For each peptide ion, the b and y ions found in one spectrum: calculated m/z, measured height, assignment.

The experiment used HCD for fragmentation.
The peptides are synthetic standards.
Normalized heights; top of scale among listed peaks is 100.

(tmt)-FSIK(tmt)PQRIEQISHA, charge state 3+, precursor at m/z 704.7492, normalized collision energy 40
227.114 100.00 y2; 314.146 31.01 y3; 377.239 28.00 b1; 427.230 3.00 y4; 464.271 23.00 b2
467.810 50.98 b4²⁺; 577.355 15.00 b3; 580.366 12.00 b6²⁺; 658.416 15.00 b7²⁺; 714.958 3.00 b8²⁺
779.479 71.00 b9²⁺; 843.509 83.01 b10²⁺; 868.504 5.00 y13²⁺; 900.051 20.00 b11²⁺; 943.567 28.00 b12²⁺
1178.628 22.00 y10; 1686.010 7.00 b10

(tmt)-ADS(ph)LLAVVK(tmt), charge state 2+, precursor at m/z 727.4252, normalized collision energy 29
301.207 18.01 b1; 376.276 100.00 y1; 416.234 97.02 b2; 475.344 64.99 y2; 574.413 45.00 y3
583.233 7.00 b3; 645.450 79.98 y4; 758.534 35.01 y5; 809.401 33.01 b5; 871.618 46.00 y6
880.438 21.00 b6; 979.506 20.00 b7; 1038.616 15.00 y7; 1078.575 18.99 b8; 1153.643 4.00 y8

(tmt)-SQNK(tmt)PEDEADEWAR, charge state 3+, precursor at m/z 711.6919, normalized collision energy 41
175.119 100.00 y1; 246.156 15.00 y2; 317.202 31.01 b1; 432.235 50.00 y3; 445.261 24.00 b2
458.784 37.01 b4²⁺; 507.311 1.00 b5²⁺; 559.304 29.00 b3; 561.278 96.00 y4; 571.832 10.00 b6²⁺
629.346 43.99 b7²⁺; 676.305 7.00 y5; 693.867 16.00 b8²⁺; 729.385 6.00 b9²⁺; 747.342 17.00 y6
786.899 42.99 b10²⁺; 787.886 12.00 y11²⁺; 844.908 2.00 y12²⁺; 851.420 11.00 b11²⁺; 876.385 36.01 y7
916.562 3.00 b4; 979.978 5.00 b13²⁺; 991.412 12.00 y8; 1120.454 3.00 y9; 1217.507 28.00 y10

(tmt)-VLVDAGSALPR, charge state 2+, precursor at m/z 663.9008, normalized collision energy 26
175.119 6.00 y1; 272.172 12.00 y2; 329.239 48.00 b1; 385.256 3.00 y3; 442.323 26.00 b2
456.293 2.00 y4; 541.391 17.00 b3; 543.325 1.00 y5; 600.346 6.00 y6; 656.418 91.02 b4
671.383 100.00 y7; 727.455 5.00 b5; 784.477 4.00 b6; 786.410 20.00 y8; 871.509 4.00 b7
885.479 18.99 y9; 942.546 15.00 b8; 998.563 45.00 y10; 1055.630 24.00 b9

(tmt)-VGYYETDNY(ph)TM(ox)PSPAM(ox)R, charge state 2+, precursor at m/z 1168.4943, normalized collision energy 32
175.119 46.00 y1; 322.154 6.00 y2; 329.239 100.00 b1; 386.260 45.00 b2; 393.191 3.00 y3
490.244 37.99 y4; 549.323 68.99 b3; 577.276 4.00 y5; 674.329 34.01 y6; 712.387 43.99 b4
821.364 3.00 y7; 841.429 56.01 b5; 922.412 3.00 y8; 942.477 18.01 b6; 1057.504 97.02 b7
1171.547 12.00 b8; 1279.485 13.00 y10; 1394.512 2.00 y11; 1414.577 11.00 b9; 1495.559 3.00 y12
1515.624 10.00 b10; 1624.602 2.00 y13; 1662.660 11.00 b11; 1846.744 3.00 b13

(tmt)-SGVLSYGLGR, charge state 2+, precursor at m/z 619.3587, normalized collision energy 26
175.119 75.00 y1; 232.140 9.00 y2; 317.202 50.98 b1; 374.224 21.00 b2; 402.246 16.00 y4
473.292 60.01 b3; 565.309 25.00 y5; 586.376 68.02 b4; 652.341 48.00 y6; 673.408 68.99 b5
765.425 58.01 y7; 836.472 42.99 b6; 864.494 15.00 y8; 893.493 100.00 b7; 921.515 68.02 y9
1006.577 50.98 b8; 1063.599 64.01 b9

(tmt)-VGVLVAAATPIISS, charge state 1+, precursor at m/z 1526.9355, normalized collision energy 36
329.239 16.00 b1; 386.260 29.00 b2; 485.328 75.98 b3; 516.303 3.00 y5; 598.413 100.00 b4
697.481 75.98 b5; 768.518 71.00 b6; 839.555 62.01 b7; 910.592 35.01 b8; 1011.640 15.00 b9

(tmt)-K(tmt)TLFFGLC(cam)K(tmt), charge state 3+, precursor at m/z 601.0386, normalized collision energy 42
268.657 6.00 y2²⁺; 294.218 20.00 b1²⁺; 325.199 2.00 y3²⁺; 344.742 77.00 b2²⁺; 376.276 54.98 y1
401.284 100.00 b3²⁺; 474.818 75.00 b4²⁺; 536.306 85.99 y2; 548.352 33.01 b5²⁺; 576.863 54.98 b6²⁺
587.428 18.99 b1; 633.405 9.00 b7²⁺; 649.390 20.00 y3; 688.476 16.00 b2; 706.412 68.99 y4
713.420 5.00 b8²⁺; 801.560 15.00 b3; 853.480 37.01 y5; 948.628 14.00 b4; 1000.549 18.99 y6
1095.697 7.00 b5; 1113.633 6.00 y7; 1152.718 11.00 b6; 1214.681 9.00 y8; 1265.802 2.00 b7

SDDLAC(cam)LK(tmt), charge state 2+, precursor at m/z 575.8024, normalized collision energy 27
203.066 6.00 b2; 318.093 72.02 b3; 360.717 4.00 y4²⁺; 376.276 62.99 y1; 417.259 3.00 y5²⁺
431.177 22.00 b4; 474.773 2.00 y6²⁺; 489.360 50.98 y2; 502.214 22.00 b5; 649.390 100.00 y3
662.245 7.00 b6; 720.428 64.99 y4; 775.329 2.00 b7; 833.512 4.00 y5; 948.539 1.00 y6

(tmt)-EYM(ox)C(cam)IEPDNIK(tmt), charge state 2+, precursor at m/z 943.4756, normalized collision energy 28
359.213 39.99 b1; 376.276 52.98 y1; 489.360 13.00 y2; 522.276 23.00 b2; 603.403 87.99 y3
669.312 10.00 b3; 718.430 5.00 y4; 815.482 100.00 y5; 829.342 8.00 b4; 942.426 14.00 b5
1057.609 10.00 y7; 1071.469 35.01 b6; 1217.640 9.00 y8; 1283.549 17.00 b8; 1364.675 3.00 y9
1397.591 3.00 b9; 1510.676 2.00 b10

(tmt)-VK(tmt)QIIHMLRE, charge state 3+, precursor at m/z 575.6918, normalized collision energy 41
148.060 4.00 y1; 304.162 9.00 y2; 329.239 18.99 b1; 343.176 6.00 y5²⁺; 343.752 20.00 b2²⁺
407.781 81.01 b3²⁺; 417.246 10.00 y3; 464.323 85.01 b4²⁺; 520.865 100.00 b5²⁺; 548.286 18.01 y4
589.395 45.00 b6²⁺; 654.915 8.00 b7²⁺; 685.345 36.01 y5; 686.497 3.00 b2; 698.918 18.99 y9²⁺
711.457 8.00 b8²⁺; 789.508 2.00 b9²⁺; 798.429 26.00 y6; 814.555 9.00 b3; 911.513 13.00 y7
927.639 8.00 b4; 1039.572 9.00 y8; 1040.723 6.00 b5

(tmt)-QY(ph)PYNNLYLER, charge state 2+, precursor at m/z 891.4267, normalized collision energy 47
175.119 79.00 y1; 304.162 11.00 y2; 358.229 100.00 b1; 417.246 10.00 y3; 580.309 10.00 y4
601.258 73.00 b2; 693.393 7.00 y5; 698.311 3.00 b3; 807.436 4.00 y6; 861.375 11.00 b4
921.479 4.00 y7; 975.417 7.00 b5; 1084.542 1.00 y8; 1089.460 6.00 b6; 1181.595 6.00 y9

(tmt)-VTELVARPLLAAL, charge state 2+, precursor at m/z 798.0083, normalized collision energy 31
329.239 100.00 b1; 499.813 33.33 b7²⁺; 559.329 33.33 b3; 661.424 33.33 b10²⁺; 696.942 66.65 b11²⁺
732.461 100.00 b12²⁺; 771.481 33.33 b5; 1266.778 66.65 y12